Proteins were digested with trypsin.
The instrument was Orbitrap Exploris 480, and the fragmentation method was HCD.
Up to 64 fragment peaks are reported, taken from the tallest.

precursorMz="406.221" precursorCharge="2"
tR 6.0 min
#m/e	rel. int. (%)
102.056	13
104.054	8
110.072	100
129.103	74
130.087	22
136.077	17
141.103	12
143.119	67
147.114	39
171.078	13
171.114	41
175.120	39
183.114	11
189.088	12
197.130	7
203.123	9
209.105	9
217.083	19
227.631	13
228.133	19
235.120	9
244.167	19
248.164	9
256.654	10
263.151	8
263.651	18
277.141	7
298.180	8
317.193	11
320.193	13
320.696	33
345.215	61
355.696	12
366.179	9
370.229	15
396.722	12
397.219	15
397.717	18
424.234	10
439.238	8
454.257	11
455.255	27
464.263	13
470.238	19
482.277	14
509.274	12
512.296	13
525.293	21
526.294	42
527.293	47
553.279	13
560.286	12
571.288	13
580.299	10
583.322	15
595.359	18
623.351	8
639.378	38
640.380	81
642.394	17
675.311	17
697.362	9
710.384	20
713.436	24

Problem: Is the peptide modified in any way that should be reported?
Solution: No, none.

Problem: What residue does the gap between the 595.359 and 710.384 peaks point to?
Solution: The difference is 115.025, which corresponds to aspartate (D), residue mass 115.027.

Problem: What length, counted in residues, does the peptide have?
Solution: It has 7 residues.

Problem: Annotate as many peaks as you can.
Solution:
147.114,y1 +K
248.164,y2 +T
345.215,y3 +P
482.277,y4 +H
595.359,y5 +L
298.180,y5++
710.384,y6 +D
355.696,y6++
217.083,b2 +TD
129.103,y1-H2O
130.087,y1-NH3
464.263,y4-H2O
189.088,a2
397.219,prec-H2O++
366.179,int. DLH
110.072,H immonium

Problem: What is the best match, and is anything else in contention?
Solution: TDLHPTK
Reliability: very high, 99%